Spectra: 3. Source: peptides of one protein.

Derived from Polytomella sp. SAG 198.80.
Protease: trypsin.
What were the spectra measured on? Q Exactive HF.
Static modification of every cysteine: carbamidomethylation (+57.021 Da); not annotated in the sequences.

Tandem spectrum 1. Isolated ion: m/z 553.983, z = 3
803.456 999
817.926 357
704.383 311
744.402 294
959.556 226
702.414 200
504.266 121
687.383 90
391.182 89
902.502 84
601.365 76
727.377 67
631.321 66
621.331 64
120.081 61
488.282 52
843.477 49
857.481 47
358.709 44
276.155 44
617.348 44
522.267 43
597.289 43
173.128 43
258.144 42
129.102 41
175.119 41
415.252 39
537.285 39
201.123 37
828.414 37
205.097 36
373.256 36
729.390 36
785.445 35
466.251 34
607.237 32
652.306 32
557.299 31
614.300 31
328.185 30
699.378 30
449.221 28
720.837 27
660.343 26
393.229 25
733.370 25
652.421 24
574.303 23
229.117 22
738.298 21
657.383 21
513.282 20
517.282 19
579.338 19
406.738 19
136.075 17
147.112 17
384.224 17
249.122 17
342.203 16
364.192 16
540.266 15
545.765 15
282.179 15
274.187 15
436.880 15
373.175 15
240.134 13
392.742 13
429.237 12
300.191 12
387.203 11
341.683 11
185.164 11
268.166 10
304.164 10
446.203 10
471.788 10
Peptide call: KKMENLIVSLIDEK
ID confidence: 0.99
Fragment matches:
129.102 b2++
147.112 y1
173.128 SL-CO internal
201.123 SL internal
229.117 ID internal
258.144 y2-H2O
276.155 y2
282.179 IVS-H2O internal
300.191 IVS internal
342.203 LID internal
364.192 b6-NH3++
373.175 y3-H2O
391.182 y3
393.229 y7-H2O++
429.237 SLID internal
504.266 y4
517.282 b4
614.300 b5-NH3
617.348 y5
631.321 b5
704.383 y6
727.377 b6-NH3
744.402 b6
785.445 y7-H2O
803.456 y7
857.481 b7

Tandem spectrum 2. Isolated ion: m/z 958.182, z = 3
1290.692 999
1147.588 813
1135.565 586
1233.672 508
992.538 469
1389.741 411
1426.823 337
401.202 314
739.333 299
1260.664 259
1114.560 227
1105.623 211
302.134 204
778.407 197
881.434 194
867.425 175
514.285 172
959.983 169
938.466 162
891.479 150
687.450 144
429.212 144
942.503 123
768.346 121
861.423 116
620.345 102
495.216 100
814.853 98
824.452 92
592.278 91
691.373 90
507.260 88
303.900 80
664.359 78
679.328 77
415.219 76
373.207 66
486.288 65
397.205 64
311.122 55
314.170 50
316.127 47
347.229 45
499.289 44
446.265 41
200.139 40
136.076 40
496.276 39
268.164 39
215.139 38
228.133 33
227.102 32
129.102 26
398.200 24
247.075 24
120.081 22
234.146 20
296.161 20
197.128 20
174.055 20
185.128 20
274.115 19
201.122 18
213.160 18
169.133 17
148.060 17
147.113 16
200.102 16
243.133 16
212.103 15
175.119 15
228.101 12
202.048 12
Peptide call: SDVVLPEGASAATTIAVGGAITLSALCLSK
ID confidence: 0.99
Fragment matches:
129.102 y1-H2O
147.113 y1
228.133 AVG internal
234.146 y2
302.134 b3
314.170 DVV internal
347.229 y3
373.207 a4
397.205 LPEG internal
401.202 b4
486.288 a5
496.276 b5-H2O
507.260 y4
514.285 b5
620.345 y5
691.373 y6
778.407 y7
891.479 y8
992.538 y9
1105.623 y10
1233.672 y12
1290.692 y13

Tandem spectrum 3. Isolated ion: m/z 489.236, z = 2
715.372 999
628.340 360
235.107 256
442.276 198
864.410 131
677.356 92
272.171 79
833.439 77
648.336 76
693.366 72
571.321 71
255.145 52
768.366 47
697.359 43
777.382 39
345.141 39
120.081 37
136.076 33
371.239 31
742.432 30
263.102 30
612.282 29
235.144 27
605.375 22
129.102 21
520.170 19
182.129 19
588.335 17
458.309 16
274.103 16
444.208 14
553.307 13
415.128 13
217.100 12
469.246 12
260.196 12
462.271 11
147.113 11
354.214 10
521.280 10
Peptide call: DFSGEAVPR
ID confidence: 0.99
Fragment matches:
120.081 Imm-F
235.107 a2
255.145 y2-NH3
263.102 b2
272.171 y2
274.103 SGE internal
345.141 SGEA internal
354.214 y3-NH3
371.239 y3
442.276 y4
553.307 y5-H2O
571.321 y5
628.340 y6
697.359 y7-H2O
715.372 y7

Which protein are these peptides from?
Nitroreductase domain-containing protein (PPAR00522_LOCUS21423, A0A7S0VSV4, Polytomella parva).

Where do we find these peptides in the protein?
SDVVLPEGASAATTIAVGGAITLSALCLSK (25-54), DFSGEAVPR (107-115), KKMENLIVSLIDEK (148-161).

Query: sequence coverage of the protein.
A total of 53 of 287 residues (18%).